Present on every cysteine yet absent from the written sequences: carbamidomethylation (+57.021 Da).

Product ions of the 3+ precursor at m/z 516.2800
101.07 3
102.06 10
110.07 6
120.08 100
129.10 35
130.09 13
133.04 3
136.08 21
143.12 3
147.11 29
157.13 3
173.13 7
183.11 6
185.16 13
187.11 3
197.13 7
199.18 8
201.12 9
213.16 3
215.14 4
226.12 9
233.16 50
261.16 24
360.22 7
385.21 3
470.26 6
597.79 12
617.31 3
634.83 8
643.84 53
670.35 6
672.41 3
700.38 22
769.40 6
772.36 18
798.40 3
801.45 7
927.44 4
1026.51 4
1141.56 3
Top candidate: FLARLAEEQEVNK
Probability correct: 99%
Formula: C68H111N19O22
Theoretical neutral mass: 1545.8151 Da
Precursor mass error: +2.0 ppm
Share of listed intensity explained: 68%
Measured neutral mass: 1545.818 Da
Order not shown by the fragments: A3-A6, Q9-E10
Annotation: {"immonium Q": 101.07, "immonium E": 102.06, "immonium F": 120.08, "y1-H2O+": 129.10, "y1-NH3+": 130.09, "y1+": 147.11, "a2+": 233.16, "b2+": 261.16, "y3+": 360.22, "y5+": 617.31, "b11-H2O++": 634.83, "b11++": 643.84, "b6+": 672.41, "y12++": 700.38, "b7+": 801.45}

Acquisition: Species sampled: Homo sapiens. Sample conditions: material: colorectal tissue, microdissected cells (FFPE); clinical group: normal mucosa. Digestion of the proteins employed trypsin. Fragmentation: HCD.